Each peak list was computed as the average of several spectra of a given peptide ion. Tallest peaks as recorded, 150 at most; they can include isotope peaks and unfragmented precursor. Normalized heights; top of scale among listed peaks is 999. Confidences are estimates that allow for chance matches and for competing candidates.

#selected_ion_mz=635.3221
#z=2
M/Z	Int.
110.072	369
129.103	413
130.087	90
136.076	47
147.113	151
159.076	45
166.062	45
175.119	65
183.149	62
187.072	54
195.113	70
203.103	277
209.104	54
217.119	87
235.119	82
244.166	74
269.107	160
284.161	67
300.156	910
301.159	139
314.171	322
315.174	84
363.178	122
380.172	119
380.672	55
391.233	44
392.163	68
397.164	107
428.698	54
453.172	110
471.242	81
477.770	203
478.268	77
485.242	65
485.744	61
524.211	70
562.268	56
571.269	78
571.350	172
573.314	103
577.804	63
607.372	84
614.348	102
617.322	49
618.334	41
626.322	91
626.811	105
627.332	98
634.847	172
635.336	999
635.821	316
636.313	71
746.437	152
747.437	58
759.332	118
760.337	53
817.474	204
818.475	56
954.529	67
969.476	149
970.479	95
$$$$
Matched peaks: 147.113 y1, 746.437 y6, 817.474 y7, 954.529 y8, 477.770 y8 2+, 577.804 y10 2+, 187.072 b2, 453.172 b4, 524.211 b5, 562.268 b10 2+, 129.103 y1-H2O, 130.087 y1-NH3, 159.076 a2, 626.322 parent-H2O 2+, 626.811 parent-NH3 2+, 110.072 immonium H, 478.268 y8 2+ M+1, 747.437 y6 M+1, 818.475 y7 M+1
ID: DAEHAAQMLRK, probability 99%
Modified residues: none; Intensity explained: 29%; Bond coverage: 6 of 10; From protein: dTTP/UTP pyrophosphatase (yhdE, P25536); Location: 85-95; Species: Escherichia coli; Order not shown by the fragments: A6-R10

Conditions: Origin (species): Escherichia coli. Method used for fragmentation: HCD.